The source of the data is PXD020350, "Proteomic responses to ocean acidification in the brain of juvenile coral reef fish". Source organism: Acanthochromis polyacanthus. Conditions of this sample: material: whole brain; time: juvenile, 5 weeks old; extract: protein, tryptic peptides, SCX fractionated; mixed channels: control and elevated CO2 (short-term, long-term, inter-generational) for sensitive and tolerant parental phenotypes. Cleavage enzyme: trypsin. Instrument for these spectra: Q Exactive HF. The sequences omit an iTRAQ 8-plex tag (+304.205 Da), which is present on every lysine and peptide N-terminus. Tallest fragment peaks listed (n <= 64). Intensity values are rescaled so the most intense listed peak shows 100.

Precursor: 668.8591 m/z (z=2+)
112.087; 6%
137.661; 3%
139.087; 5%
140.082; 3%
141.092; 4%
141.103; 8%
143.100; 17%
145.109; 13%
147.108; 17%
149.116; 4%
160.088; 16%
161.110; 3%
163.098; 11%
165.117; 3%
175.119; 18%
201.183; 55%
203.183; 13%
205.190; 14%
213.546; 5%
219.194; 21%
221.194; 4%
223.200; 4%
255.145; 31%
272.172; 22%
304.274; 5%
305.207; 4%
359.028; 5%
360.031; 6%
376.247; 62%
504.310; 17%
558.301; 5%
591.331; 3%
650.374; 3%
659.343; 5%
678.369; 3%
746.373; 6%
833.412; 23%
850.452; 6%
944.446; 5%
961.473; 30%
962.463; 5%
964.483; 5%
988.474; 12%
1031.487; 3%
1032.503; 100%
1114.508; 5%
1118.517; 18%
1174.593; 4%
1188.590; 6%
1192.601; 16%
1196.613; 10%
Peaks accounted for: 112.087 is immonium R-NH3, 175.119 is y1, 255.145 is y2-NH3, 272.172 is y2, 376.247 is b1, 504.310 is b2, 558.301 is y5, 591.331 is b3, 650.374 is a4, 659.343 is y6, 678.369 is b4, 746.373 is y7, 833.412 is y8, 850.452 is b6, 944.446 is y9-NH3, 961.473 is y9, 964.483 is b7
Sequence: AQSSTANTPR (prob. 99%)
Modified residues: only the fixed ones | Molecular formula: C47[13C]7H93N18[15N]O20 | Calculated monoisotopic mass: 1335.7049 Da | Error: -1.0 ppm | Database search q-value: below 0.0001 | Source protein: E3 ubiquitin-protein ligase HUWE1 (A0A3Q1G563) | Neutral mass: 1335.704 Da | Order not fixed by the main ion series: none